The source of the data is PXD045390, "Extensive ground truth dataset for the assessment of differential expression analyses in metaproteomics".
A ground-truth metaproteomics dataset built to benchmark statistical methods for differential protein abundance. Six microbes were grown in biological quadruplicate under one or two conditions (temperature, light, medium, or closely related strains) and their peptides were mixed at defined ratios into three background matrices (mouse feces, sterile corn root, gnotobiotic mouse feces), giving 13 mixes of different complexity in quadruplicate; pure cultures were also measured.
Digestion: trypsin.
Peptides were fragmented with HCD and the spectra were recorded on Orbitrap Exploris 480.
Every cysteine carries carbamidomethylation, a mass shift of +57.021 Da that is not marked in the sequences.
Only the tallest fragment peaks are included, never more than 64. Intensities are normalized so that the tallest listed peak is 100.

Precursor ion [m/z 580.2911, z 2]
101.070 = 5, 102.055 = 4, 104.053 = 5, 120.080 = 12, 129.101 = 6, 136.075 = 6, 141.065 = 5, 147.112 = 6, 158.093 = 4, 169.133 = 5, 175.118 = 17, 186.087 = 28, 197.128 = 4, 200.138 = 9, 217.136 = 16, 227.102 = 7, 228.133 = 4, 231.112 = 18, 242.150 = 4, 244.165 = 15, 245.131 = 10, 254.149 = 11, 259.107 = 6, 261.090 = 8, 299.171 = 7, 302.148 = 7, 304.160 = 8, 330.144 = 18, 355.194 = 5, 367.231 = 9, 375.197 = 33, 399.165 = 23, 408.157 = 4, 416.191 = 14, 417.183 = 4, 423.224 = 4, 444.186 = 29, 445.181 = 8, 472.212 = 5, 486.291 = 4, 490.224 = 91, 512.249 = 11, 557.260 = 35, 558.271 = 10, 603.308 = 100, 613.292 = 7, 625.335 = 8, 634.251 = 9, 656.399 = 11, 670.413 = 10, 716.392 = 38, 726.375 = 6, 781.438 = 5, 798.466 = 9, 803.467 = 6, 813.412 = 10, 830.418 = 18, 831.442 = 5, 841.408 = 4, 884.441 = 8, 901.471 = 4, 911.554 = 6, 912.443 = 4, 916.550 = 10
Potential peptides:
1. [Gln->pyro-Glu]-QFANLLDAER, probability 0.99
Modified residues: cyclisation to pyroglutamate on the N-terminus; Theoretical neutral mass: 1158.5669 Da; Mass error: +0.6 ppm; Observed mass: 1158.568 Da; Order not shown by the fragments: Q1-F2
Labelled peaks: Q immonium at 101.070; E immonium at 102.055; F immonium at 120.080; y1-NH3 at 158.093; y1 at 175.118; internal AN at 186.087; internal NL-CO at 200.138; internal NL at 228.133; a2 at 231.112; b2 at 259.107; internal ANL at 299.171; a3 at 302.148; y2 at 304.160; b3 at 330.144; y3 at 375.197; a4 at 416.191; b4 at 444.186; y4-H2O at 472.212; y4 at 490.224; y5 at 603.308; y6 at 716.392; y7-NH3 at 813.412; y8-NH3 at 884.441; y8 at 901.471
Likely interfering peptide: MEFPEPVIQIAIEPK/3 at m/z 580.98, with y1 at 147.112; y2 at 244.165; b2 at 261.090; b3 at 408.157; y4 at 486.291; b5 at 634.251; y6 at 670.413; y7 at 798.466; y8 at 911.554